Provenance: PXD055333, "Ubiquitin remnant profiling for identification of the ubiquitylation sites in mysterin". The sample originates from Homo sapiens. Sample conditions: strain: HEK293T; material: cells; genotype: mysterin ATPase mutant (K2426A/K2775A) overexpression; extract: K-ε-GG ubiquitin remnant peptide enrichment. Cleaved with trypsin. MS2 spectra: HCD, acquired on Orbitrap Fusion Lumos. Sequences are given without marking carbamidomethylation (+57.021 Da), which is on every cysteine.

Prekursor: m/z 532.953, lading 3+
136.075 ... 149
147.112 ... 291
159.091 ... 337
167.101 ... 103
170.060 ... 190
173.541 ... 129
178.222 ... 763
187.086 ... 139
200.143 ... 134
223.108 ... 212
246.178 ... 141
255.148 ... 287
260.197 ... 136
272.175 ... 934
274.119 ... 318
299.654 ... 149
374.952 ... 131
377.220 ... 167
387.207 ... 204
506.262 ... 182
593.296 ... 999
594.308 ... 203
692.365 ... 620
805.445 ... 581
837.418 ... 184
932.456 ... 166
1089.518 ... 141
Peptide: WISYK(gg)LVSEMVK, 98%
Modifications: a diglycine remnant of ubiquitin on K5
Formula: C74H117N17O20S
Monoisotopic mass: 1595.8381 Da
Matched intensity: 58%
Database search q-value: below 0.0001
Source protein: Serine/threonine-protein phosphatase 4 regulatory subunit 1 (PPP4R1, Q8TF05)
Protein's organism: Homo sapiens
Measured neutral mass: 1595.837 Da
Order not fixed by the main ion series: W1-S3, Y4-K5
Identified fragments: Imm-Y at 136.075, y1 at 147.112, Imm-W at 159.091, y2 at 246.178, a2 at 272.175, y3 at 377.220, b3 at 387.207, y4 at 506.262, y5 at 593.296, y6 at 692.365, y7 at 805.445